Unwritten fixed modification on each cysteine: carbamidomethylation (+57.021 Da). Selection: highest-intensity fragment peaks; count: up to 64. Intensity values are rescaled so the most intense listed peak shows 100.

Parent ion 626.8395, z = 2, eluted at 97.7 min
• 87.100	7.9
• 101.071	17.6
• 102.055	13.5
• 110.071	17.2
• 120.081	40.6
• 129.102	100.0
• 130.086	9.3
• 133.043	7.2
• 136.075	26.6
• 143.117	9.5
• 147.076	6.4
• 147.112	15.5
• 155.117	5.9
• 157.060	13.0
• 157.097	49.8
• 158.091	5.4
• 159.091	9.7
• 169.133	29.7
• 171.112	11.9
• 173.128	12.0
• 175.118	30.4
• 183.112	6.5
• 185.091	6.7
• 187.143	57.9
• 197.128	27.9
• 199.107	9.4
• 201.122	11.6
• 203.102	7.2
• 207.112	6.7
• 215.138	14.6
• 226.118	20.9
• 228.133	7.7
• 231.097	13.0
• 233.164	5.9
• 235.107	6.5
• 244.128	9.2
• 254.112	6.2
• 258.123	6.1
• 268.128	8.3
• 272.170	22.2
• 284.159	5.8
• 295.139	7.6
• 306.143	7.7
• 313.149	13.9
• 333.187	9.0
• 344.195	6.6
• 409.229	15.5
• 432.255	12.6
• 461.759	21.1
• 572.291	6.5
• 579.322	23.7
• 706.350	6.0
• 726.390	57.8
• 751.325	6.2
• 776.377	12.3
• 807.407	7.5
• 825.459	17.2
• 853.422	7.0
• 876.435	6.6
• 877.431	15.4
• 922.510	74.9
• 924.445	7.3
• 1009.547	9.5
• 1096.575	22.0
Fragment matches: 175.118 is y1; 333.187 is y3; 432.255 is y4; 579.322 is y5; 726.390 is y6; 825.459 is y7; 922.510 is y8; 461.759 is y8^2; 1009.547 is y9; 1096.575 is y10; 157.097 is b2; 244.128 is b3; 158.091 is y1-NH3; 226.118 is b3-H2O; 313.149 is b4-H2O; 129.102 is a2; 143.117 is internal VA-CO; 169.133 is internal PV-CO; 171.112 is internal VA; 185.091 is internal SP; 197.128 is internal PV; 284.159 is internal SPV; 344.195 is internal PVF; 120.081 is Imm-F
Matches:
* GVSSPVFFVASR (confidence 99%)
Molecular formula: C58H89N15O16; Theoretical neutral mass: 1251.6612 Da; Explained intensity: 57%; Bonds covered: 9 of 11; Order not fixed by the main ion series: G1-V2, A10-S11

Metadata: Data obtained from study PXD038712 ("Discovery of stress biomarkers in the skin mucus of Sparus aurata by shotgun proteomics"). Sample species: Sparus aurata. Sample conditions: material: skin mucus; treatment: hypoxia. Digestion of the proteins employed trypsin. Acquisition instrument: Q Exactive.